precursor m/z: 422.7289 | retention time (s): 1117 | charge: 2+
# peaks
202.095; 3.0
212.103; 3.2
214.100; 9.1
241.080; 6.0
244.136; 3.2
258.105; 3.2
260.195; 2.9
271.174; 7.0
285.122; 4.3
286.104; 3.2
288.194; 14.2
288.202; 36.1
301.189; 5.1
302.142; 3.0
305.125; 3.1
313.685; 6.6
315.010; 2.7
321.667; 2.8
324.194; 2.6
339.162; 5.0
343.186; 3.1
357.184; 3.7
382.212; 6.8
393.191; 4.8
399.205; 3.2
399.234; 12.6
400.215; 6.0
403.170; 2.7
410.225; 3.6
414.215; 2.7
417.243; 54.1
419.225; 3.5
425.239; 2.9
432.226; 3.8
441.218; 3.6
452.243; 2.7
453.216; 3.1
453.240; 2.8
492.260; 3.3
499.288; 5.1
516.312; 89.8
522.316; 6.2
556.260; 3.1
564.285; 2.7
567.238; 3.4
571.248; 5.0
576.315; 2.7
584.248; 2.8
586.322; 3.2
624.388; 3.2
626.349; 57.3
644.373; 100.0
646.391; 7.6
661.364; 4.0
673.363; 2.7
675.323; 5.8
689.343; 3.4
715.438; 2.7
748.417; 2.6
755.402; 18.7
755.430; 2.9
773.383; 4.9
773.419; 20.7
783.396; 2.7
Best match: AEQVEIR
Confidence: very high
PTMs: none | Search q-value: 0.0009 | Taxon: Caulobacter vibrioides | Precursor neutral mass: 843.443 Da | Order not shown by the fragments: I6-R7
Peaks accounted for:
| m/z | ion |
|---|---|
| 288.202 | y2 |
| 417.243 | y3 |
| 516.312 | y4 |
| 644.373 | y5 |
| 773.419 | y6 |
| 271.174 | y2-NH3 |
| 399.234 | y3-H2O |
| 400.215 | y3-NH3 |
| 499.288 | y4-NH3 |
| 313.685 | y5-H2O++ |
| 755.402 | y6-H2O |
| 414.215 | prec-NH3++ |

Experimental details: This one is from Caulobacter vibrioides NA1000. Experimental condition: strain: NA1000; material: whole cells. Digestion was done with trypsin. Which instrument? timsTOF Pro.